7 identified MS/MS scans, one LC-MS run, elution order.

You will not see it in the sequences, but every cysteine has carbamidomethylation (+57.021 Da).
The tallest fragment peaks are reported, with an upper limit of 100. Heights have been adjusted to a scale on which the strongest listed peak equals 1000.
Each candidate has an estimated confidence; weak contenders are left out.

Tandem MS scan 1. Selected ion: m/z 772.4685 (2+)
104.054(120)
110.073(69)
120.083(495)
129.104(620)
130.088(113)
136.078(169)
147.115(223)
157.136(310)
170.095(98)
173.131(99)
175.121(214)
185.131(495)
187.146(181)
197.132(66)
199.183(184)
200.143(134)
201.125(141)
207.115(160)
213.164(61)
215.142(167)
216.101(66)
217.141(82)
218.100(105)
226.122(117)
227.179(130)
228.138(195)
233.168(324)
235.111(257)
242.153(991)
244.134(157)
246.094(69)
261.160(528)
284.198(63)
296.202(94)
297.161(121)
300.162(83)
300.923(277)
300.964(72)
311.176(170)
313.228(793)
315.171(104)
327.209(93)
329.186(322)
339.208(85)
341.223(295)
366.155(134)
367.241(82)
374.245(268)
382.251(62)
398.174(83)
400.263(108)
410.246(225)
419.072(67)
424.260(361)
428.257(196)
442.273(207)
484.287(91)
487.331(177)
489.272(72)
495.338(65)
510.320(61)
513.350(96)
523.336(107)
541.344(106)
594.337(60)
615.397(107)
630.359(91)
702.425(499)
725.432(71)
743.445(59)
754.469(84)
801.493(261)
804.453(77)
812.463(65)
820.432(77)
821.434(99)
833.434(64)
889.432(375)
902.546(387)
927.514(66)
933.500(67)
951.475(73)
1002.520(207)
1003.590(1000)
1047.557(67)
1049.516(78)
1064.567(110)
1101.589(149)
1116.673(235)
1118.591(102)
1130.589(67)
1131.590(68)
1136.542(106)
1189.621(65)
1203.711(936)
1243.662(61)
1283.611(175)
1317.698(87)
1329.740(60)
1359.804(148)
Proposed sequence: LAGVSITTVSQILNK (0.99)
Modified residues: none | Intensity explained: 63%
Ion assignments:
129.104	y1-H2O+
130.088	y1-NH3+
147.115	y1+
157.136	a2+
173.131	int(SI-CO)
185.131	b2+
187.146	int(IT-CO)
197.132	int(IT-H2O)
199.183	int(IL-CO)
200.143	int(LN-CO)
201.125	int(SI)
215.142	int(IT)
216.101	int(SQ)
227.179	int(IL)
228.138	int(LN)
242.153	b3+
244.134	y2-NH3+
261.160	y2+
297.161	int(VSQ-H2O)
311.176	int(SQI-H2O)
313.228	a4+
315.171	int(VSQ)
329.186	int(SQI)
341.223	b4+
374.245	y3+
400.263	a5+
410.246	b5-H2O+
428.257	b5+
442.273	int(SQIL)
487.331	y4+
513.350	a6+
523.336	b6-H2O+
541.344	b6+
615.397	y5+
702.425	y6+
725.432	b8-H2O+
743.445	b8+
801.493	y7+
902.546	y8+
1003.590	y9+
1116.673	y10+
1203.711	y11+
1359.804	y13+

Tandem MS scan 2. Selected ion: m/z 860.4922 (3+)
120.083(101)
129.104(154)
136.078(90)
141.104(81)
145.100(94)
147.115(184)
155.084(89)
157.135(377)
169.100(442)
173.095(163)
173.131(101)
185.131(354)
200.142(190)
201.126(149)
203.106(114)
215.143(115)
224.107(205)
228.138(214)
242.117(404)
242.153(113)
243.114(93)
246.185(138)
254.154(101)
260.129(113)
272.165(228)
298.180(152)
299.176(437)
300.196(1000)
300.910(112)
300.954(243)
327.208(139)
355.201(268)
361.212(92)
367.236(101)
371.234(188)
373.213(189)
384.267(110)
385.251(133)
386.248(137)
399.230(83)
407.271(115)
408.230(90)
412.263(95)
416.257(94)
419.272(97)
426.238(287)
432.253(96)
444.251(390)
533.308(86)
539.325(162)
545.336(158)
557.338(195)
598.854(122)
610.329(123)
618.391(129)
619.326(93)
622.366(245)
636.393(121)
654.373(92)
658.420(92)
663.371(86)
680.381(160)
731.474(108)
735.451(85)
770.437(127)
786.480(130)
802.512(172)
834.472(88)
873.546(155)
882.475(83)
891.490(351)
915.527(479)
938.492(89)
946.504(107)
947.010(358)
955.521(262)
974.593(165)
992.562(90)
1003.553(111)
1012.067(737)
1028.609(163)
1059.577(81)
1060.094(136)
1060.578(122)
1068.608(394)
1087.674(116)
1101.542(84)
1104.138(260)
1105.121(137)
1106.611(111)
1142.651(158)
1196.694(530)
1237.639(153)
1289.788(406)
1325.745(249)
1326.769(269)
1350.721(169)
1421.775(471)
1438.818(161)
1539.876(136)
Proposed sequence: ATSLAILQNQTIEPNHLISQFLK (0.99)
Modified residues: none | Intensity explained: 49% | Protein's organism: Carnobacterium divergens
Ion assignments:
120.083	imm. F
129.104	y1-H2O+
145.100	a2+
147.115	y1+
155.084	b2-H2O+
157.135	int(LA-CO)
173.095	b2+
173.131	int(SL-CO)
185.131	int(LA)
201.126	int(SL)
215.143	int(TI)
242.117	b3-H2O+
242.153	int(LQ)
243.114	int(QN)
254.154	int(SLA-H2O)
260.129	b3+
272.165	int(SLA)
355.201	b4-H2O+
373.213	b4+
385.251	int(SLAI)
407.271	y3+
416.257	y7-NH3++
426.238	b5-H2O+
444.251	b5+
539.325	b6-H2O+
557.338	b6+
598.854	y10++
622.366	y5+
654.373	y11-H2O++
663.371	y11++
735.451	y6+
770.437	y13++
834.472	y14++
891.490	y15++
947.010	y16-NH3++
955.521	y16++
1003.553	y17-NH3++
1012.067	y17++
1060.094	y18-NH3++
1068.608	y18++
1104.138	y19++
1196.694	y10+
1325.745	y11+
1438.818	y12+
1539.876	y13+

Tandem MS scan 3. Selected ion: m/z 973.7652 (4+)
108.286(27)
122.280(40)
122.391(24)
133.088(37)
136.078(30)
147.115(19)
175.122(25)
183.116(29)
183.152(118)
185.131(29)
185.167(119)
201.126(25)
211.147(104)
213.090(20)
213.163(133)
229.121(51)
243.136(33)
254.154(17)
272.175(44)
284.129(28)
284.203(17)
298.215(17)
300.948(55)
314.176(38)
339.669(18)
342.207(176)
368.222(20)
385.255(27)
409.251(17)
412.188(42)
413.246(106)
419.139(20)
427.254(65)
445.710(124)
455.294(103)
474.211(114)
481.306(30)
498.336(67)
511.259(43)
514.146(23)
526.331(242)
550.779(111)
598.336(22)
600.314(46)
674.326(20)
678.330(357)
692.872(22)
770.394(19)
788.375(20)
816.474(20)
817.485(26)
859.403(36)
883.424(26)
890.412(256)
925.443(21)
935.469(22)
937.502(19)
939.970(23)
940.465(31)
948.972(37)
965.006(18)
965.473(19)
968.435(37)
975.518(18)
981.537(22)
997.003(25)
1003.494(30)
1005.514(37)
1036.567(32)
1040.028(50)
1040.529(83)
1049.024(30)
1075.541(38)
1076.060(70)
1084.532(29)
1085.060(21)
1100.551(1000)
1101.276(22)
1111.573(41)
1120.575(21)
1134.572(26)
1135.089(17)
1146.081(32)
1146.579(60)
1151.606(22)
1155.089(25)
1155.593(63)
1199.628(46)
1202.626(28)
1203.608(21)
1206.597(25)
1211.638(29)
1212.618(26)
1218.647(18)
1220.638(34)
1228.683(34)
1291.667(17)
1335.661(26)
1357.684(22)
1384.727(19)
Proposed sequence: LVELAPADQVYNAPLHPYTESLLSAVPLPDPNYER (0.99)
Modified residues: none | Intensity explained: 68% | Protein's organism: Carnobacterium divergens
Ion assignments:
136.078	imm. Y
175.122	y1+
183.116	int(SL-H2O)
183.152	int(PL-CO)
185.131	int(LA)
185.167	a2+
201.126	int(SL)
211.147	int(PL)
213.090	int(PD)
213.163	b2+
229.121	int(VE)
243.136	int(EL)
284.129	int(PAD)
314.176	int(ELA)
339.669	y5++
342.207	b3+
412.188	int(PADQ)
413.246	int(VELA)
445.710	y7++
455.294	b4+
498.336	a5+
511.259	int(PADQV)
526.331	b5+
550.779	y9++
600.314	y10++
674.326	int(PADQVY)
678.330	y5+
890.412	y7+
937.502	b9+
1003.494	y8+
1100.551	y9+
1111.573	b20++
1146.081	b21-H2O++
1146.579	y31+++
1155.089	b21++
1155.593	b21++ 13C
1202.626	b22-H2O++
1211.638	b22++
1357.684	y12+
1384.727	b13+

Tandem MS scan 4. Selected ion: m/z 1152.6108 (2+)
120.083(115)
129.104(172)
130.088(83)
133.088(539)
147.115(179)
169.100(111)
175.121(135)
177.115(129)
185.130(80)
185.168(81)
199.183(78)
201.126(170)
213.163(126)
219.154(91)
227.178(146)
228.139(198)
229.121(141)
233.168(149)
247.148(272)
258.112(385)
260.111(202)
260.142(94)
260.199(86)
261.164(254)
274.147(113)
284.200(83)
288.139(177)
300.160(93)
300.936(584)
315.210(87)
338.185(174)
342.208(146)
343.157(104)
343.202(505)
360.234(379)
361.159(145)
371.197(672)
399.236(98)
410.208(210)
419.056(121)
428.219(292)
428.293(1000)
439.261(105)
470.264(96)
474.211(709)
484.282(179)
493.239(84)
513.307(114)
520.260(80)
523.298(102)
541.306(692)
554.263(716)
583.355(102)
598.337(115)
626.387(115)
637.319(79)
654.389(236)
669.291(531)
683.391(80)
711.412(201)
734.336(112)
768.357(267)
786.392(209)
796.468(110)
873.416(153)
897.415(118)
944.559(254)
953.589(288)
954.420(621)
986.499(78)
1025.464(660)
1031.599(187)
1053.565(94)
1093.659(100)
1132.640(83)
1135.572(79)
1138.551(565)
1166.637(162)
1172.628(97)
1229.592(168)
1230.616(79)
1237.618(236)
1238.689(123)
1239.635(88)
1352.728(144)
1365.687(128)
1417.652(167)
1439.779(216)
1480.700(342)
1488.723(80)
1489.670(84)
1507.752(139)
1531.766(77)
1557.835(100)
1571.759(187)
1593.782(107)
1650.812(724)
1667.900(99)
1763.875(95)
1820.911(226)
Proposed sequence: MQTYLDLSNGDLPTDLVPALK (0.90)
Modified residues: none | Intensity explained: 14%
Ion assignments:
129.104	y1-H2O+
130.088	y1-NH3+
147.115	y1+
260.111	b2+
260.199	y2+
361.159	b3+
428.293	y4+
637.319	b5+
734.336	b6-H2O+
953.589	y9+
1238.689	y12+
1352.728	y13+
1439.779	y14+
1667.900	y16+
Probable second peptide in the scan: AADIIGIGLDQVIAGEVNSEYR/2 at m/z 1152.12, with y1+ 175.121, b3+ 258.112, y2+ 338.185, b4+ 371.197, b5+ 484.282, b6+ 541.306, y4+ 554.263, b7+ 654.389, b8+ 711.412

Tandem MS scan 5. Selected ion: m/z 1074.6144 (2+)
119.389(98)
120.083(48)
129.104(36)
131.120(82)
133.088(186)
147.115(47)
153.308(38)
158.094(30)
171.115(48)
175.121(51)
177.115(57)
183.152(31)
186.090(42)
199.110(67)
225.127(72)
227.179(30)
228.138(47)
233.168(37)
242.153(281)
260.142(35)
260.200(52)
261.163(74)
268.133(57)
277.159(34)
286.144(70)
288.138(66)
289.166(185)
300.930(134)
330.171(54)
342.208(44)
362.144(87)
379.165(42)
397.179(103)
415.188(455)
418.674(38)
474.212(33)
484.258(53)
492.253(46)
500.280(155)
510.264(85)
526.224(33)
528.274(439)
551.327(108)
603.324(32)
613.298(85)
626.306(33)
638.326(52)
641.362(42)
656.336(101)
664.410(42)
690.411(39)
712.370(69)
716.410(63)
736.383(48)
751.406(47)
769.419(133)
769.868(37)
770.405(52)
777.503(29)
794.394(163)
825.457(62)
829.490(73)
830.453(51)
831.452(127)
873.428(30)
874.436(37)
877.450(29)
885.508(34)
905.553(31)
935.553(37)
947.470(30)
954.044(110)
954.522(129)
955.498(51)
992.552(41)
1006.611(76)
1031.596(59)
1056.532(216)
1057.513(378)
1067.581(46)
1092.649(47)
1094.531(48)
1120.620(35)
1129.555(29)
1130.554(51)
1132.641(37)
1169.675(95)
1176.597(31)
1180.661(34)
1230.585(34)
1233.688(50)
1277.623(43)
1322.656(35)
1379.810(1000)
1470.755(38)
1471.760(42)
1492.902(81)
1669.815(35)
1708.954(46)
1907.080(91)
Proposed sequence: IQPTSEIPIYTQLIYQIK (0.99)
Modified residues: none | Intensity explained: 45%
Ion assignments:
129.104	y1-H2O+
147.115	y1+
225.127	b2-NH3+
242.153	b2+
260.200	y2+
268.133	int(PTS-H2O)
286.144	int(PTS)
330.171	int(SEI)
415.188	int(PTSE)
510.264	b5-NH3+
528.274	int(PTSEI)
551.327	y4+
603.324	int(PIYTQ)
638.326	b6-H2O+
656.336	b6+
664.410	y5+
690.411	y11++
716.410	int(PIYTQL)
751.406	b7-H2O+
769.419	b7+
777.503	y6+
905.553	y7+
954.044	y16++
1006.611	y8+
1169.675	y9+
1379.810	y11+
1492.902	y12+
1907.080	y16+

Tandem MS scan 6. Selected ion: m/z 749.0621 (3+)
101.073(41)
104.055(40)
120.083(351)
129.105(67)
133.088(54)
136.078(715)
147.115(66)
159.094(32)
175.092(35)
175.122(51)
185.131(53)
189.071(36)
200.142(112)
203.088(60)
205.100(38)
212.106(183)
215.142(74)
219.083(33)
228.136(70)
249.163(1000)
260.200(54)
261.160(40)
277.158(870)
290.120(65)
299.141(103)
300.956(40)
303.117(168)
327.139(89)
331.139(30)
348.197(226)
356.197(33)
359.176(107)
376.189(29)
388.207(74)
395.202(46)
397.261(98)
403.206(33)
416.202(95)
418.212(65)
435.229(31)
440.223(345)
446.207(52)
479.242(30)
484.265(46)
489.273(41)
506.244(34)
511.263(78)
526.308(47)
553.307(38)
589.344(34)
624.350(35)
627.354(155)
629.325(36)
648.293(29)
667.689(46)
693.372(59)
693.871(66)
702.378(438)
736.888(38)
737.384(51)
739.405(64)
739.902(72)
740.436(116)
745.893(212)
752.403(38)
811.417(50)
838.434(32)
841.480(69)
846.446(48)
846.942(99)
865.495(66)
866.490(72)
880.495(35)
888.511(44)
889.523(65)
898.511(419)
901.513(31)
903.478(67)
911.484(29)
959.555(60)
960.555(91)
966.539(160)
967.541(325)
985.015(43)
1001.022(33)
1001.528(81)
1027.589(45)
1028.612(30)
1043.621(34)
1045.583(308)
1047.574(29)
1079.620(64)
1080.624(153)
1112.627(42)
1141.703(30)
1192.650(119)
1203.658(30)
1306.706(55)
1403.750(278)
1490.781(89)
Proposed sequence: IYYLAMSPNFFGTITEHLK (0.99)
Modified residues: none | Intensity explained: 72% | Protein's organism: Carnobacterium divergens
Ion assignments:
104.055	imm. M
120.083	imm. F
129.105	y1-H2O+
136.078	imm. Y
147.115	y1+
175.092	int(AM-CO)
185.131	int(LA)
203.088	int(AM)
205.100	int(FG)
212.106	int(PN)
215.142	int(TI)
219.083	int(MS)
249.163	a2+
260.200	y2+
277.158	b2+
290.120	int(AMS)
299.141	int(SPN)
327.139	int(YY)
348.197	int(YLA)
359.176	int(PNF)
397.261	y3+
403.206	int(LAMS)
440.223	b3+
446.207	int(SPNF)
479.242	int(YLAM)
506.244	int(PNFF)
511.263	int(YYLA)
526.308	y4+
553.307	b4+
624.350	b5+
627.354	y5+
693.372	y12-H2O++
693.871	y12-NH3++
702.378	y12++
736.888	y13-H2O++
737.384	y13-NH3++
740.436	y6+
745.893	y13++
811.417	y14++
841.480	y7+
846.942	y15++
880.495	y8-H2O+
898.511	y8+
903.478	y16++
985.015	y17++
1045.583	y9+
1192.650	y10+
1306.706	y11+
1403.750	y12+
1490.781	y13+

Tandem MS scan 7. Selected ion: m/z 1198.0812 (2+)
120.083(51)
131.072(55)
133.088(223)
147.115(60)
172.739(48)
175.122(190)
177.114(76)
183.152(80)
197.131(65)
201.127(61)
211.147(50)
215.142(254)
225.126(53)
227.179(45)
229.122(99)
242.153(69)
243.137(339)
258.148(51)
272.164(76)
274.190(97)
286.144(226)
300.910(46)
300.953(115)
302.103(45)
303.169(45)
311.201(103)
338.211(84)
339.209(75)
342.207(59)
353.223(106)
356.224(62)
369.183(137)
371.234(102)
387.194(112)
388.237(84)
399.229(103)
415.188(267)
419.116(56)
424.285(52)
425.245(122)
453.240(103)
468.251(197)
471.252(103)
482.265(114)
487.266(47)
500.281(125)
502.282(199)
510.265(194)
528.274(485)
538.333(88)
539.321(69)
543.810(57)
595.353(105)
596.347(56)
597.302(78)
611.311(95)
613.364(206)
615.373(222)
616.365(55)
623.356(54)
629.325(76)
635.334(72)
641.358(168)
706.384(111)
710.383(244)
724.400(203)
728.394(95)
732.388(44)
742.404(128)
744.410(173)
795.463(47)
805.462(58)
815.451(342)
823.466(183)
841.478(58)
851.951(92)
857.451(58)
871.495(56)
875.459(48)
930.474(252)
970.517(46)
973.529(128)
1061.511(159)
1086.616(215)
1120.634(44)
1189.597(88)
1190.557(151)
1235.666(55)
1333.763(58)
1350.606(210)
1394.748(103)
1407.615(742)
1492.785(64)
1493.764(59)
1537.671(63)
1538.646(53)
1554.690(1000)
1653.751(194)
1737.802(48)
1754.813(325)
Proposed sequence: EIIDGITVFGCEMDAELNNVR (0.99)
Modified residues: only the fixed ones | Intensity explained: 63%
Ion assignments:
120.083	imm. F
175.122	y1+
201.127	int(TV)
215.142	a2+
225.126	b2-H2O+
227.179	int(II)
229.122	int(ID)
243.137	b2+
272.164	int(GIT)
274.190	y2+
286.144	int(IDG)
338.211	b3-H2O+
342.207	int(IID)
356.224	b3+
371.234	int(GITV)
387.194	int(DGIT)
388.237	y3+
399.229	int(IIDG)
453.240	b4-H2O+
471.252	b4+
500.281	a5+
502.282	y4+
510.265	b5-H2O+
528.274	b5+
613.364	a6+
615.373	y5+
623.356	b6-H2O+
641.358	b6+
724.400	b7-H2O+
742.404	b7+
744.410	y6+
815.451	y7+
823.466	b8-H2O+
841.478	b8+
930.474	y8+
1061.511	y9+
1190.557	y10+
1350.606	y11+
1407.615	y12+
1537.671	y13-NH3+
1554.690	y13+
1653.751	y14+
1737.802	y15-NH3+
1754.813	y15+

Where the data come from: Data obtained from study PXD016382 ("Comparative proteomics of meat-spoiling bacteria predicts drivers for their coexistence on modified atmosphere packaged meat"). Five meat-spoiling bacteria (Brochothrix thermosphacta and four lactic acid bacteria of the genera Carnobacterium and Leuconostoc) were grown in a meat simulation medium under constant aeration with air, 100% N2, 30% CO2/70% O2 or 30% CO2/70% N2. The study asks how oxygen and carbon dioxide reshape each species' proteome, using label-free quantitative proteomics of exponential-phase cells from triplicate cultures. Sample details: material: bacterial cells; medium: meat simulation medium; time: exponential growth phase. The peptides result from digestion with trypsin. Tandem mass spectra were obtained on Q Exactive HF-X by means of HCD fragmentation.